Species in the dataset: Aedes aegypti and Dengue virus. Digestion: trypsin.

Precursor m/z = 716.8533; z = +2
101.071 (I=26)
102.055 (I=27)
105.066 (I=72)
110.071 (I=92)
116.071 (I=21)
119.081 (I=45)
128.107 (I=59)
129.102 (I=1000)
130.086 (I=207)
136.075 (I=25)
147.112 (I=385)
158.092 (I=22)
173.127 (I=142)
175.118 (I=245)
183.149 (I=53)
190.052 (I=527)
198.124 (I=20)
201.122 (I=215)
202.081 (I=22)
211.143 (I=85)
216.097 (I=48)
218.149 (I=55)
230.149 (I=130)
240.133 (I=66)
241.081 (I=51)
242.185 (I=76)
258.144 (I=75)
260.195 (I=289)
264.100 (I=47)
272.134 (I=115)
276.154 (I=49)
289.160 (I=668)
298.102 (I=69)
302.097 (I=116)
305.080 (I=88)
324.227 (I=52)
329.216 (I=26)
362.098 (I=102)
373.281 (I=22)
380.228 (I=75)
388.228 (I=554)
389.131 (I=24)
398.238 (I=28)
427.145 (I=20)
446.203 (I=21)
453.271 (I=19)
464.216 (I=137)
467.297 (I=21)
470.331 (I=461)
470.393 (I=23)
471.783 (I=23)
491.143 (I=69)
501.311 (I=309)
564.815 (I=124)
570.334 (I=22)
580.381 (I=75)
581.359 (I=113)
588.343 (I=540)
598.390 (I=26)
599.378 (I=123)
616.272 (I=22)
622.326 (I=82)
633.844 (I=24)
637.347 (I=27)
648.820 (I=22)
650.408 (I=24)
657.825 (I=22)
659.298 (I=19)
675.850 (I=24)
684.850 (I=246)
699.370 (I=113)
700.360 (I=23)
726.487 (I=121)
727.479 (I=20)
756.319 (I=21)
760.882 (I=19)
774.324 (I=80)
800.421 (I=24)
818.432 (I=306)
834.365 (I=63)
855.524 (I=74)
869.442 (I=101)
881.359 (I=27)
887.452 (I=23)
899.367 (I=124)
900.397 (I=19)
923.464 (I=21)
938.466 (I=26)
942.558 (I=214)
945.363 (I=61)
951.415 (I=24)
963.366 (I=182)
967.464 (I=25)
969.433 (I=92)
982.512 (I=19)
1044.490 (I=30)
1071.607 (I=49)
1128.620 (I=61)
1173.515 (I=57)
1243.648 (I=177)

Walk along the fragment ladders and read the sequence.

The precursor appears at m/z 716.8533 with charge 2+; its neutral mass is 1431.692 Da.

y fragments, read from the C-terminus, starting with one water and one proton (19.018):
y1 147.112: +128.094 = K
y2 260.195: +113.083 = L/I
y3 373.281: +113.086 = L/I
y4 470.331: +97.050 = P
y5 598.390: +128.059 = Q
y6 726.487: +128.097 = K
y7 855.524: +129.037 = E
y8 942.558: +87.034 = S
y9 1071.607: +129.049 = E
y10 1128.620: +57.013 = G
y11 1243.648: +115.028 = D
MH+ exceeds the last y ion by 189.05, corresponding to M(+15.99) with the terminal +42.01

Reading the b ions from the N-terminus, with a proton (1.007) as the start:
b1 190.052: +189.045 = M(+15.99) with the terminal +42.01
b2 305.080: +115.028 = D
b3 362.098: +57.018 = G
b4 491.143: +129.045 = E
b? 963.366: +472.223 = residues not identified by this step
b? 1173.515: +210.149 = possibly L/I + P
Step from the final b ion to the whole peptide (MH+ - H2O): 241.17 = possibly K + L/I

The peptide assignment is [Acetyl]-M[Oxidation]DGESEKQPLLK, for which the calculated mass is 1431.692 Da. These steps cannot tell L from I.

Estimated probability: 99%
Peak assignments: [(129.102, "y1-H2O"), (190.052, "b1"), (470.331, "y4"), (147.112, "y1"), (260.195, "y2"), (684.850, "precursor-CH4SO²⁺"), (942.558, "y8"), (130.086, "y1-NH3"), (963.366, "b8"), (1243.648, "y11"), (899.367, "b8-CH4SO"), (564.815, "y10²⁺"), (726.487, "y6"), (302.097, "internal DGE"), (581.359, "y5-NH3"), (362.098, "b3"), (305.080, "b2"), (622.326, "y11²⁺"), (242.185, "y2-H2O"), (855.524, "y7"), (298.102, "b3-CH4SO"), (491.143, "b4"), (945.363, "b8-H2O"), (1128.620, "y10"), (1173.515, "b10"), (324.227, "internal PLL"), (241.081, "b2-CH4SO"), (1071.607, "y9"), (102.055, "imm. E"), (101.071, "imm. Q"), (598.390, "y5"), (389.131, "internal DGES"), (471.783, "y8²⁺"), (373.281, "y3"), (467.297, "internal KQPL"), (427.145, "b4-CH4SO")]